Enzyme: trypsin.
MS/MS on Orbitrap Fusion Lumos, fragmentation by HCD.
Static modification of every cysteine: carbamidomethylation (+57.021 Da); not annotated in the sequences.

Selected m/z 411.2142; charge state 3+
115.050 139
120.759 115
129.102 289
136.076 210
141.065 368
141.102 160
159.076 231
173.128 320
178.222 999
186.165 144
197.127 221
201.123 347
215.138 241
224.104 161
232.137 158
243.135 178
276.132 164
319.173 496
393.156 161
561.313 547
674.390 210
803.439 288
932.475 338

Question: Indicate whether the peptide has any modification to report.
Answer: Yes, this peptide carries a diglycine remnant of ubiquitin on K7.

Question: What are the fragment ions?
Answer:
232.14 → y2 +GR
319.17 → y3 +S
561.31 → y4 +K[GG]
674.39 → y5 +I
803.44 → y6 +E
932.48 → y7 +E
159.08 → a2

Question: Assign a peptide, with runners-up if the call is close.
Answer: ADIEEIK[GG]SGR 99%

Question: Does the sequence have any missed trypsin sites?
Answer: None present.

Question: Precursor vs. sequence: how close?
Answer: The expected m/z is 411.2141, making the error +0.3 ppm.